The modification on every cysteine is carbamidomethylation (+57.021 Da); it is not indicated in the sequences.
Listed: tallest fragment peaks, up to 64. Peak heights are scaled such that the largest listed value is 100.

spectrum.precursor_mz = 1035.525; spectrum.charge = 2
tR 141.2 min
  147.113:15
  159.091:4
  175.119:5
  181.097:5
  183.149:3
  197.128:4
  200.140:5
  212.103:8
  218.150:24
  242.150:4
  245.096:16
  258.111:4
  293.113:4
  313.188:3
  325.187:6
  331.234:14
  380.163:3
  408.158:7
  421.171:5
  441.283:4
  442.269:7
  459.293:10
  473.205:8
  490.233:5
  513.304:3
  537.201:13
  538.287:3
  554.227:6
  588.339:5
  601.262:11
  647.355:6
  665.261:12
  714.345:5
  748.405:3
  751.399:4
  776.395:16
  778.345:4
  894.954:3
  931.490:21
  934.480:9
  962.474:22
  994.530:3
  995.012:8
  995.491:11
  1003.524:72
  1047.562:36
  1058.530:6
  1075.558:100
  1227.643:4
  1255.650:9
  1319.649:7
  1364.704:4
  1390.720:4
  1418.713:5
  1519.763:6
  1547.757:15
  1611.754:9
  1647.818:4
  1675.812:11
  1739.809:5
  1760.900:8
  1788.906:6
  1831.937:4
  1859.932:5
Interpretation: RLTFEEWLPM[Oxidation]YEQLAK
Confidence in the match: 0.99
Modified residues: oxidation on M10
Molecular formula: C96H144N22O27S
Monoisotopic mass: 2069.0292 Da
Intensity explained: 81%
Cleavages seen: 10 of 15
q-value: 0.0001
Peak annotations: 147.113 -> y1; 159.091 -> immonium W; 200.140 -> y2-H2O; 218.150 -> y2; 242.150 -> int(QL); 245.096 -> int(PM[Oxidation]); 258.111 -> int(EQ); 293.113 -> int(YE); 313.188 -> int(QLA); 331.234 -> y3; 408.158 -> int(PM[Oxidation]Y); 421.171 -> int(YEQ); 441.283 -> y4-H2O; 442.269 -> y4-NH3; 459.293 -> y4; 537.201 -> int(PM[Oxidation]YE); 538.287 -> b8++; 588.339 -> y5; 647.355 -> b5; 665.261 -> int(PM[Oxidation]YEQ); 751.399 -> y6; 776.395 -> b6; 778.345 -> int(PM[Oxidation]YEQL); 931.490 -> y8-CH4SO; 934.480 -> a7; 962.474 -> b7; 995.491 -> y8; 1003.524 -> precursor-CH4SO++; 1047.562 -> a8; 1058.530 -> b8-NH3; 1075.558 -> b8; 1255.650 -> b10-CH4SO; 1319.649 -> b10; 1418.713 -> b11-CH4SO; 1547.757 -> b12-CH4SO; 1611.754 -> b12; 1675.812 -> b13-CH4SO; 1739.809 -> b13; 1788.906 -> b14-CH4SO; 1859.932 -> b15-CH4SO

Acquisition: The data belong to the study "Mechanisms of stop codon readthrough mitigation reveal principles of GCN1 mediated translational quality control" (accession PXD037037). Species listed for the study: Caenorhabditis elegans and Homo sapiens. The digest was prepared with trypsin. The instrument in this experiment was Q Exactive HF; ions were fragmented by HCD.